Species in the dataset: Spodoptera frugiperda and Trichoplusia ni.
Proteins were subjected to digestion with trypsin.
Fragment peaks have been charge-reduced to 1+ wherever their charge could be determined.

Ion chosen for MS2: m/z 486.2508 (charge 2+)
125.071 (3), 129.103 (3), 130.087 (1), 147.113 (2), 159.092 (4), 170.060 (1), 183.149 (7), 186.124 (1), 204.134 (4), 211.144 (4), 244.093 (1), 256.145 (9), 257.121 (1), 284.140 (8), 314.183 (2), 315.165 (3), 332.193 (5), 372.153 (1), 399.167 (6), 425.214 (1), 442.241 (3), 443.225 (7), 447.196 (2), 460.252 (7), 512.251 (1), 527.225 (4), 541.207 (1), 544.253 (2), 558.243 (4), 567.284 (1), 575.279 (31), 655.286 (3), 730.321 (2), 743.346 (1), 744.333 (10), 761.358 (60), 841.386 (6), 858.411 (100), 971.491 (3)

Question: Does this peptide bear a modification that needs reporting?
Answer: Modifications to report: none.

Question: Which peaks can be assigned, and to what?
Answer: 147.113 = y1; 204.134 = y2; 332.193 = y3; 460.252 = y4; 575.279 = y5; 761.358 = y6; 858.411 = y7; 211.144 = b2; 512.251 = b4; 129.103 = y1-H2O; 130.087 = y1-NH3; 186.124 = y2-H2O; 314.183 = y3-H2O; 315.165 = y3-NH3; 442.241 = y4-H2O; 443.225 = y4-NH3; 743.346 = y6-H2O; 744.333 = y6-NH3; 841.386 = y7-NH3; 183.149 = a2; 971.491 = p; 244.093 = int(DQ); 256.145 = int(PW-CO); 284.140 = int(PW); 372.153 = int(DQQ); 399.167 = int(PWD); 527.225 = int(PWDQ); 655.286 = int(PWDQQ); 159.092 = Imm-W

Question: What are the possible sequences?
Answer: LPWDQQGK
Chance of being right: 99%

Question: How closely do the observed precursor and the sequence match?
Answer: The calculated value is m/z 486.2509, and the resulting error is -0.2 ppm.

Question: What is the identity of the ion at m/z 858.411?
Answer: m/z 858.411 corresponds to y7, i.e. the last 7 residues (PWDQQGK), charge 1+.